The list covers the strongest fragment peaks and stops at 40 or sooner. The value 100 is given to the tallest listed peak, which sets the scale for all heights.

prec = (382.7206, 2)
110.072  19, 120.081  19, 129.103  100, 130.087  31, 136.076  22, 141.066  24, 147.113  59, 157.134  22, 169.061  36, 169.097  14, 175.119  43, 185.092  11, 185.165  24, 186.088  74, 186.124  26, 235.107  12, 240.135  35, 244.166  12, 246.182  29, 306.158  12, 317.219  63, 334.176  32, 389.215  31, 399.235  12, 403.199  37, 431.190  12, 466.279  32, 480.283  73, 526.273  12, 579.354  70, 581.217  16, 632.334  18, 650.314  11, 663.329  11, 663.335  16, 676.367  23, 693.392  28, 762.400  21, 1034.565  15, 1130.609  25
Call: ANVYAVK
Assignment confidence: high
PTMs: none
Calculated mass: 763.4228 Da
Mass error: +5.0 ppm
Matched intensity: 56%
Backbone bonds with an ion: 6 of 6
Protein match: Uncharacterized protein (SMACR_01351, A0A8S8ZR45)
Neutral mass: 763.427 Da
Stretches of unproven order: none
Assigned peaks: 129.10 y1-H2O+, 130.09 y1-NH3+, 136.08 imm(Y), 147.11 y1+, 169.06 b2-NH3+, 186.09 b2+, 235.11 int(YA), 246.18 y2+, 317.22 y3+, 334.18 int(VYA), 431.19 b4-NH3+, 480.28 y4+, 579.35 y5+, 676.37 y6-NH3+, 693.39 y6+

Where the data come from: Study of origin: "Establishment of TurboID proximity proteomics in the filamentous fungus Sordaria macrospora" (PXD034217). Organism of origin: Sordaria macrospora. The study establishes TurboID-based proximity labeling (BioID) in the filamentous fungus Sordaria macrospora, using the STRIPAK complex interactor SCI1 as bait. Four biological replicates of a deletion strain complemented with SCI1-TurboID and four of a control strain expressing free TurboID were biotin-boosted, and biotinylated proteins were affinity-enriched and quantified label-free. Sample conditions: material: mycelium; medium: Sordaria Westergaard's medium with 50 nM biotin and 40 mg/L arginine; time: 4 days growth; treatment: biotin boost 10 µM, 30 min; extract: biotin affinity purification (Strep-Tactin). Cleavage enzyme: trypsin. Mass spectrometer used: Q Exactive HF. These are deconvoluted peaks, so an ion of higher charge, the precursor included, can appear at its 1+ m/z.